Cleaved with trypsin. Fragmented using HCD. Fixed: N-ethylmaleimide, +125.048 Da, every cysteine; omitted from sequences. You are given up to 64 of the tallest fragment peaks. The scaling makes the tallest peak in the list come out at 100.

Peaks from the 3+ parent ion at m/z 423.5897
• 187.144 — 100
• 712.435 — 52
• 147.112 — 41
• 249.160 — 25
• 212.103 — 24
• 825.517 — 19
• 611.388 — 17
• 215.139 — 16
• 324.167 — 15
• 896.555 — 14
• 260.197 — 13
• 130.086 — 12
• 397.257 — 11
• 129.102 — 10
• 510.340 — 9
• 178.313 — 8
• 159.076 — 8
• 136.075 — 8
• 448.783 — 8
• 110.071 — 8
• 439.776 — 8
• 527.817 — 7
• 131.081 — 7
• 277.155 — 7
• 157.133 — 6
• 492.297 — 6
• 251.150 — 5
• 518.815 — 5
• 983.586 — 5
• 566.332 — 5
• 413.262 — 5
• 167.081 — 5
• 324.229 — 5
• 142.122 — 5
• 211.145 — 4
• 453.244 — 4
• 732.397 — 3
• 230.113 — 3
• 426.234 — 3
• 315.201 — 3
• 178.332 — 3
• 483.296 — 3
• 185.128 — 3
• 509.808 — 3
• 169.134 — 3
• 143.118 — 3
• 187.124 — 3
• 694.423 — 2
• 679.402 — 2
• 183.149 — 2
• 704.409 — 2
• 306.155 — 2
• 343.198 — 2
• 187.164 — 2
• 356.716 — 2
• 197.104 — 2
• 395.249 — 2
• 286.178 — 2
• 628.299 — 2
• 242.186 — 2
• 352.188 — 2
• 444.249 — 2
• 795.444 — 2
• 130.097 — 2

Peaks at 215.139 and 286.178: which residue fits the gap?
The gap comes to 71.039. The residue that fits is alanine (A), residue mass 71.037.

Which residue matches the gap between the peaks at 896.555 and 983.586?
Subtraction gives 87.031, which matches the residue mass of serine (S) (87.032).

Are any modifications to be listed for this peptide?
No modifications to list.

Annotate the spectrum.
147.112 → y1
260.197 → y2
397.257 → y3
510.340 → y4
611.388 → y5
712.435 → y6
356.716 → y6++
825.517 → y7
413.262 → y7++
896.555 → y8
448.783 → y8++
983.586 → y9
492.297 → y9++
527.817 → y10++
215.139 → b2
286.178 → b3
444.249 → b5
129.102 → y1-H2O
130.086 → y1-NH3
242.186 → y2-H2O
694.423 → y6-H2O
439.776 → y8-H2O++
483.296 → y9-H2O++
518.815 → y10-H2O++
426.234 → b5-H2O
187.144 → a2
131.081 → int AS-CO
157.133 → int IA-CO
159.076 → int AS
185.128 → int IA
212.103 → int ASA-H2O
230.113 → int ASA
251.150 → int LH
343.198 → int IASA
453.244 → int TTLH
110.071 → imm H

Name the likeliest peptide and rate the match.
* TIASALTTLHLK | confident, 99%

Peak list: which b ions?
b2, b3 and b5.

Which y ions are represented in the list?
y1, y2, y3, y4, y5, y6, y7, y8, y9 and y10.

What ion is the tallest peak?
Peak m/z 187.144 -> a2: the first 2 residues (TI), charge 1+, minus CO.

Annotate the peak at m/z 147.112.
m/z 147.112 is y1: the last residue (K), charge 1+.